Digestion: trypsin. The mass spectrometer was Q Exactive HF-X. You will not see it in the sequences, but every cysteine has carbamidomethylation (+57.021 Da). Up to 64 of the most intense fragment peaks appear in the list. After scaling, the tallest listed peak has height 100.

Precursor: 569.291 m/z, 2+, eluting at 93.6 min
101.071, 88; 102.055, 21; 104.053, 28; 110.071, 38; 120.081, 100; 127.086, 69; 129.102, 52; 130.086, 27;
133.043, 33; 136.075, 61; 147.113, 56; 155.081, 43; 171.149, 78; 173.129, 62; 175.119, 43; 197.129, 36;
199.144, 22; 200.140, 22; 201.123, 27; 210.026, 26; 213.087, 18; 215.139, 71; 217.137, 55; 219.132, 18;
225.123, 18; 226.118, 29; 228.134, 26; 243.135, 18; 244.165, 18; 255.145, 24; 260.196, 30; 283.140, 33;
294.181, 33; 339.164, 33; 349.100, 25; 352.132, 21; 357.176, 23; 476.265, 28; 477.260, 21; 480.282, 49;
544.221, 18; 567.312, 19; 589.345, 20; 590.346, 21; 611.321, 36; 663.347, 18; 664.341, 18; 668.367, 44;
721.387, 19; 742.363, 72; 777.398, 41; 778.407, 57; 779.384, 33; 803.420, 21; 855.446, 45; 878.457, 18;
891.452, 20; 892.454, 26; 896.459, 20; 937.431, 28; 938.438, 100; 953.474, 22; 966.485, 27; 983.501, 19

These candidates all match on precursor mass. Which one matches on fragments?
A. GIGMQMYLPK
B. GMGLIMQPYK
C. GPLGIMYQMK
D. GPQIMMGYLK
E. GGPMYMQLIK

D
Matched b and y fragment ions: 3 for A, 1 for B, 3 for C, 9 for D and 2 for E.

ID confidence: 99%
Marked peaks:
m/z 101.071: imm Q
m/z 742.363: y6
m/z 127.086: a2
m/z 136.075: imm Y
m/z 147.113: y1
m/z 129.102: y1-H2O
m/z 480.282: y4
m/z 855.446: y7
m/z 155.081: b2
m/z 611.321: y5
m/z 283.140: b3
m/z 260.196: y2
m/z 104.053: imm M
m/z 130.086: y1-NH3
m/z 966.485: y8-NH3
m/z 255.145: a3
m/z 352.132: int(MGY)
m/z 983.501: y8